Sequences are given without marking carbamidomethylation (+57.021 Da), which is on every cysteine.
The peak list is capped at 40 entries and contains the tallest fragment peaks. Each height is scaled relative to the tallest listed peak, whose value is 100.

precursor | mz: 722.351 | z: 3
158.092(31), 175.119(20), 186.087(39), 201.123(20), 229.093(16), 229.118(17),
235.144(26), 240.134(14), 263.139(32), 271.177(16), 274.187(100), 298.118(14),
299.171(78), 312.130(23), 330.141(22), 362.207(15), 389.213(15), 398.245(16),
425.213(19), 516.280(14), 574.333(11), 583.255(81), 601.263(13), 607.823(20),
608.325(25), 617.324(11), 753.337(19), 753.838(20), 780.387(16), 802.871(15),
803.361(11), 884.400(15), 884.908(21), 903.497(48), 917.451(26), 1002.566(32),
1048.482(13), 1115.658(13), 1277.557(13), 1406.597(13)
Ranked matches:
1. NALVYVVENDMHYIDDVR	very strong
PTMs: none
Molecular formula: C95H145N25O31S
Calculated mass: 2164.0259 Da
Explained intensity: 60%
Cleavages seen: 14 of 17
Protein: Dipeptidyl-peptidase IV (NEMVEDRAFT_v1g197301, A7RHS0)
Organism: Nematostella vectensis
Measured neutral mass: 2164.031 Da
Annotated peaks: 274.187 [y2] | 299.171 [b3] | 186.087 [b2] | 263.139 [int. VY] | 158.092 [a2] | 235.144 [int. VY-CO] | 917.451 [y7] | 884.908 [y14(2+) iso1] | 753.838 [y12(2+) iso1] | 201.123 [int. VE-CO] | 175.119 [y1] | 753.337 [y12(2+)] | 229.118 [int. VE] | 780.387 [y6] | 271.177 [a3] | 884.400 [y14(2+)] | 362.207 [int. VYV] | 389.213 [y3] | 802.871 [y13(2+)] | 1406.597 [y11] | 1277.557 [y10] | 1048.482 [y8] | 617.324 [y5]

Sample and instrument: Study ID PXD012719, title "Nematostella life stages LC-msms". Derived from Nematostella vectensis. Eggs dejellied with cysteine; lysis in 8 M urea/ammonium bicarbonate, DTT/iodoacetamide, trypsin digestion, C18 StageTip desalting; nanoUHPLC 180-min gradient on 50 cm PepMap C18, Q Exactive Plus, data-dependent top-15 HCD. Digestion protease: trypsin. Dissociation method: HCD.